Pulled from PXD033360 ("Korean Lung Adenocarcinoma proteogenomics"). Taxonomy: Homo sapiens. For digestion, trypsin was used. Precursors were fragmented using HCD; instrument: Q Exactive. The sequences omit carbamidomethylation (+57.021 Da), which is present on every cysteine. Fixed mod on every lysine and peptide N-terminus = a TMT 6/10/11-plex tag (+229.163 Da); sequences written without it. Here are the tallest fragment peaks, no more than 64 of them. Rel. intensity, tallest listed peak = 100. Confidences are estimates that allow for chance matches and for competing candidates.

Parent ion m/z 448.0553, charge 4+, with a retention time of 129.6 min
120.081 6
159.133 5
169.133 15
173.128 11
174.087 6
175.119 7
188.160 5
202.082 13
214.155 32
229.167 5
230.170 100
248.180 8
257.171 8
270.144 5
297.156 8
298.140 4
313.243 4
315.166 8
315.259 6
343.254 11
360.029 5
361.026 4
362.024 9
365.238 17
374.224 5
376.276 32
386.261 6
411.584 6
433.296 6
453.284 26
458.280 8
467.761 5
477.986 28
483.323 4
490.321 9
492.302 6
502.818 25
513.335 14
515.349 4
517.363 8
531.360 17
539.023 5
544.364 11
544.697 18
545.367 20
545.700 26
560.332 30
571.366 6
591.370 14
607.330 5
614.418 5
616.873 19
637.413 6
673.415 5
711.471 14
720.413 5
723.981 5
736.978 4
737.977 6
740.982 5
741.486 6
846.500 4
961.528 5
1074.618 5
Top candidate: IFTLKPVRK (prob. 0.98)
Mods: only the fixed ones; Molecular formula: C77[13C]12H152N17[15N]3O17; Monoisotopic mass: 1788.1958 Da; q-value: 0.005; Taxon: Homo sapiens; Observed mass: 1788.192 Da
Fragment ions: 230.170 [cleaved tag], 376.276 [y1], 531.360 [b5^2+], 711.471 [y4-NH3], 591.370 [b3], 343.254 [b1], 490.321 [b2], 120.081 [imm. F], 315.259 [a1], 614.418 [y3-NH3], 723.981 [y8^2+], 515.349 [y2-NH3]